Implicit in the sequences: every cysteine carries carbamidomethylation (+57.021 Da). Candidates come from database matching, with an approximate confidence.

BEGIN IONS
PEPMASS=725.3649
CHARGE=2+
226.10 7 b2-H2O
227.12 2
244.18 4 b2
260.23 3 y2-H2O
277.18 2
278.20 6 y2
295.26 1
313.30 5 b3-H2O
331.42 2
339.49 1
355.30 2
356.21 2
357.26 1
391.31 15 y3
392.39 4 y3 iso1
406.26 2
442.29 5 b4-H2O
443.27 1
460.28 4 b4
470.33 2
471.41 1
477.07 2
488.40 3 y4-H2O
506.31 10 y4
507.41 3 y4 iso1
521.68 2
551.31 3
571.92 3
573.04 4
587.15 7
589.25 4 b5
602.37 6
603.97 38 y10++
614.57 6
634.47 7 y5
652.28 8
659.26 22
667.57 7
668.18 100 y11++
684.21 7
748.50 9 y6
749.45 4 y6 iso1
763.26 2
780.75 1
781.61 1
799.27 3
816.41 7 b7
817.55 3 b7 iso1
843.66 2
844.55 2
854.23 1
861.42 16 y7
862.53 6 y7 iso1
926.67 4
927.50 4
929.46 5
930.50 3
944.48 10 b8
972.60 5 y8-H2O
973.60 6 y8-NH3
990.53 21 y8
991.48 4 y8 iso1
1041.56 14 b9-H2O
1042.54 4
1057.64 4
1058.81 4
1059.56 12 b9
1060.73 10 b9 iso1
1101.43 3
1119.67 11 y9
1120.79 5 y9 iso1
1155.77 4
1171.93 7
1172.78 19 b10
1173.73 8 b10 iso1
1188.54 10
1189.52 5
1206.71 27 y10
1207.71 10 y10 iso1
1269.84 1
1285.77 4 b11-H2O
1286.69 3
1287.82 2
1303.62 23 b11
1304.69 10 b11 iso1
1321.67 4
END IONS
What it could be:
1) DKSEELNKDIMK - 99%
Mods: none
Mass error: -2.0 ppm
Intensity explained: 73%
Source protein: ATP-dependent RNA helicase DbpA (dbpA, P42305)
Protein's organism: Bacillus subtilis
Precursor neutral mass: 1448.715 Da
Stretches of unproven order: none

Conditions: The material is from Bacillus subtilis subsp. subtilis str. 168. The sample: strain: 168; material: cells; medium: LB; extract: anti-FLAG affinity pull-down, in-gel tryptic digest. Enzyme: trypsin. The instrument in this experiment was Q Exactive Plus. MS2 resolution: low (0.5 m/z tolerance).